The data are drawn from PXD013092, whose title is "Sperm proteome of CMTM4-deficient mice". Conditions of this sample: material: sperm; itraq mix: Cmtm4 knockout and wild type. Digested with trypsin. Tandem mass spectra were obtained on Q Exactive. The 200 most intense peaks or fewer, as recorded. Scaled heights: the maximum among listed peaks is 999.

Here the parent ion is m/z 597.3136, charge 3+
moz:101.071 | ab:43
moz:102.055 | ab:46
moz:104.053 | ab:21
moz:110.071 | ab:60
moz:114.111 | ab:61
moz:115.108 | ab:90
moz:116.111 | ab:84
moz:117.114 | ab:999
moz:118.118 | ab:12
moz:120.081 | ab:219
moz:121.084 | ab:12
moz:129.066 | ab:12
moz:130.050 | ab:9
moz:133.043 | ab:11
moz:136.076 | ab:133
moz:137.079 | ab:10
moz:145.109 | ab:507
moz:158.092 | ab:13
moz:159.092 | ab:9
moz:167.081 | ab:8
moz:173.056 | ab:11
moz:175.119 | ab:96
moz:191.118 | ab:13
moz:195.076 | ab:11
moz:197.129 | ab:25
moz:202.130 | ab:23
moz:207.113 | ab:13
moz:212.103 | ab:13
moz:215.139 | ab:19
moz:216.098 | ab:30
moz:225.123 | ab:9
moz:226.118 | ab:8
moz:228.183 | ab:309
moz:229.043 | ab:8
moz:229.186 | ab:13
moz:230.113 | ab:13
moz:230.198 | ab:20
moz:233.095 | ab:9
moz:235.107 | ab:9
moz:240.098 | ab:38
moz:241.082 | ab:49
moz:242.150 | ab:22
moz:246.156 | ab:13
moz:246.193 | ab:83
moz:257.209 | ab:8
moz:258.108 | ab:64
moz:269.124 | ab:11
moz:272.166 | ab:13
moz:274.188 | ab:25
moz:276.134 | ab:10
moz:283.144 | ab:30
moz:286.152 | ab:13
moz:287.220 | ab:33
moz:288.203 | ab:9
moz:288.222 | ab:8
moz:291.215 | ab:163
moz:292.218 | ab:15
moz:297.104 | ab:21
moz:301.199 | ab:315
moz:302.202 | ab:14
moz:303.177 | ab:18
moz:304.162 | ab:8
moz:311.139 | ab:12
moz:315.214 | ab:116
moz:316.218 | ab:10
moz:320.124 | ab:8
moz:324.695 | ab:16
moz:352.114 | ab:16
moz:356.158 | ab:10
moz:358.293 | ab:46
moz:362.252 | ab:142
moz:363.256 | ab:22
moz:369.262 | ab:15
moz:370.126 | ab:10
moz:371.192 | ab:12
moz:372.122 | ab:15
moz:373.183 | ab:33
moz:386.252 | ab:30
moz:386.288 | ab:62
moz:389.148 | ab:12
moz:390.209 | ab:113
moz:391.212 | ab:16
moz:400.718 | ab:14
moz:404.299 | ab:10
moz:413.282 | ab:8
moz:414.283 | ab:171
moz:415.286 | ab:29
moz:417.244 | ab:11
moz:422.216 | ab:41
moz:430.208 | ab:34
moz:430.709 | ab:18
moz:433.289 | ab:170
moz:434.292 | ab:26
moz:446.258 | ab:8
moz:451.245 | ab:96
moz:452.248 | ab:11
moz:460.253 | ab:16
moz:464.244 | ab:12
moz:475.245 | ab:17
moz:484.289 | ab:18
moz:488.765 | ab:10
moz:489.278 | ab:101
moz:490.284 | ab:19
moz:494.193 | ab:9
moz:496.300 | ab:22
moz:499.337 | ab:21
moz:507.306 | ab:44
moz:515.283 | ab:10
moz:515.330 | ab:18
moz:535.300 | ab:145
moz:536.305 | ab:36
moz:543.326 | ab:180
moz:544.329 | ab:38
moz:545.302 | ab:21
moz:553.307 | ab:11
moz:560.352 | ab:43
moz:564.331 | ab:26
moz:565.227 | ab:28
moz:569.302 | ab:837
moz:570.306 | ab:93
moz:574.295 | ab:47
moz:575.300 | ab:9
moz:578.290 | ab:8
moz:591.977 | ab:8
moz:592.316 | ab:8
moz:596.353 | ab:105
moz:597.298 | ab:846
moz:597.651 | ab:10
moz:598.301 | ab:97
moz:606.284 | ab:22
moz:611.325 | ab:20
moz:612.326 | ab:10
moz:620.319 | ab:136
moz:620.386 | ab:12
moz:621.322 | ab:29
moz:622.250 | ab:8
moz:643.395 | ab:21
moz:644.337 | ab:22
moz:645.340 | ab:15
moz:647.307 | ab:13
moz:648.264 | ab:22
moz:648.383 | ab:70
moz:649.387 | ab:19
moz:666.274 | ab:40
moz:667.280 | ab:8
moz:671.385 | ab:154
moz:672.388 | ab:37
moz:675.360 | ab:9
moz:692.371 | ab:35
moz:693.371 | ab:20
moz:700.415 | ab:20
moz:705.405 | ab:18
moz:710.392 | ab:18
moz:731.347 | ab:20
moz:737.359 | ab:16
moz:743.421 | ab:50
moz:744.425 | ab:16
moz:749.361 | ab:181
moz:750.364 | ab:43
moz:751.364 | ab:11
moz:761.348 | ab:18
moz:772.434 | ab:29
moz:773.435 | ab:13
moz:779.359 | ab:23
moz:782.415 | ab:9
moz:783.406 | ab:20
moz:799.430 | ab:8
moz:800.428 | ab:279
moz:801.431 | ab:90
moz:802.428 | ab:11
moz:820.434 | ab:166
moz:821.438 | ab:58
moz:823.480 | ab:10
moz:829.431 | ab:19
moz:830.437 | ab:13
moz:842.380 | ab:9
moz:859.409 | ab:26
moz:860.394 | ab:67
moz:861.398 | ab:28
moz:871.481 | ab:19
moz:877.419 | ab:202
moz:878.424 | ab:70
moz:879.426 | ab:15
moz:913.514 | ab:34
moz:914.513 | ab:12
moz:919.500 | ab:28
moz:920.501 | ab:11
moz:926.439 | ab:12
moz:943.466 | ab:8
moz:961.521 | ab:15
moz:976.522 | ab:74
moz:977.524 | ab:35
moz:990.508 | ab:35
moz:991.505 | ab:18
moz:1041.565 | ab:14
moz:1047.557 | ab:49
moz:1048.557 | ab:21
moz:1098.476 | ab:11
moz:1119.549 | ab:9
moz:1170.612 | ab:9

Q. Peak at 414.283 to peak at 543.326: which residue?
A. The residue matching the gap of 129.043 is glutamate (E), residue mass 129.043.

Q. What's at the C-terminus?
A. Arginine, R.

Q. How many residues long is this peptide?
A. Residues: 14.

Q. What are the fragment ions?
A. 101.071 = imm. Q | 102.055 = imm. E | 104.053 = imm. M | 114.111 = reporter | 115.108 = reporter | 116.111 = reporter | 117.114 = reporter | 118.118 = reporter iso1 | 145.109 = tag ion | 158.092 = y1-NH3 | 175.119 = y1 | 202.130 = b1 | 286.152 = y2-NH3 | 287.220 = a2 | 288.222 = a2 iso1 | 303.177 = y2 | 315.214 = b2 | 316.218 = b2 iso1 | 371.192 = int QEI | 373.183 = y3-NH3 | 386.288 = a3 | 389.148 = int QEM | 390.209 = y3 | 391.212 = y3 iso1 | 414.283 = b3 | 415.286 = b3 iso1 | 430.208 = y7-H2O^2 | 430.709 = y7-H2O^2 iso1 | 489.278 = y4 | 490.284 = y4 iso1 | 515.330 = a4 | 543.326 = b4 | 544.329 = b4 iso1 | 620.319 = y5 | 621.322 = y5 iso1 | 671.385 = b5 | 672.388 = b5 iso1 | 731.347 = y6-H2O | 749.361 = y6 | 750.364 = y6 iso1 | 751.364 = y6 iso2 | 772.434 = a6 | 773.435 = a6 iso1 | 782.415 = b6-H2O | 783.406 = b6-NH3 | 800.428 = b6 | 801.431 = b6 iso1 | 802.428 = b6 iso2 | 859.409 = y7-H2O | 860.394 = y7-NH3 | 861.398 = y7-NH3 iso1 | 877.419 = y7 | 878.424 = y7 iso1 | 879.426 = y7 iso2 | 913.514 = b7 | 914.513 = b7 iso1 | 990.508 = y8 | 991.505 = y8 iso1 | 1041.565 = b8 | 1119.549 = y9 | 1170.612 = b9

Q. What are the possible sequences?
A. (itraq4)-GIVEQEIQEMVSQR [confident]